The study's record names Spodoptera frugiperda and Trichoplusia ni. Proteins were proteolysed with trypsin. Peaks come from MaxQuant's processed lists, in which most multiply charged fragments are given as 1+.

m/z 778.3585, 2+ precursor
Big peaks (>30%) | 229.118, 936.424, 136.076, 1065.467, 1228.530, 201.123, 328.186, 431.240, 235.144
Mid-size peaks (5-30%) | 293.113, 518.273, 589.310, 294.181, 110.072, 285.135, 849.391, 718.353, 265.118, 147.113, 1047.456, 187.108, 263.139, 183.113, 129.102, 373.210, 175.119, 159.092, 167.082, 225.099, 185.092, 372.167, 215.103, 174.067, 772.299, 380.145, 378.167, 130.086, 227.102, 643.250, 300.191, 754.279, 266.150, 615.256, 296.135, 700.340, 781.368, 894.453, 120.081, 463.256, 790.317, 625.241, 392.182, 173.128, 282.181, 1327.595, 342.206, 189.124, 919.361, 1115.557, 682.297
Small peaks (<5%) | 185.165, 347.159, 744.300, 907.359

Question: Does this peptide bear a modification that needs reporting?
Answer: The answer is no.

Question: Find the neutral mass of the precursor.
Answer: Computed: 1554.702 Da. Method: (m/z − 1.00728) × 2.

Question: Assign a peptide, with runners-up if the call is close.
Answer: LDVYESMEASHFK (very high, 99%)

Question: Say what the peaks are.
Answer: [(110.072, "imm(H)"), (120.081, "imm(F)"), (129.102, "y1-18"), (130.086, "y1-17"), (136.076, "imm(Y)"), (147.113, "y1"), (187.108, "internal-DV-28"), (201.123, "a2"), (215.103, "internal-DV"), (225.099, "internal-SH"), (229.118, "b2"), (235.144, "internal-VY-28"), (263.139, "internal-VY"), (265.118, "internal-YE-28"), (285.135, "internal-HF"), (293.113, "internal-YE"), (294.181, "y2"), (296.135, "internal-ASH"), (300.191, "a3"), (328.186, "b3"), (372.167, "internal-SHF"), (378.167, "internal-DVY"), (380.145, "internal-YES"), (392.182, "internal-VYE"), (431.240, "y3"), (518.273, "y4"), (589.310, "y5"), (700.340, "y6-18"), (718.353, "y6"), (849.391, "y7"), (936.424, "y8"), (1047.456, "y9-18"), (1065.467, "y9"), (1228.530, "y10"), (1327.595, "y11")]

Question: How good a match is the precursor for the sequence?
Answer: Compared with the calculated m/z (778.3585), the error amounts to 0.0 ppm.

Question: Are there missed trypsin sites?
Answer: Zero.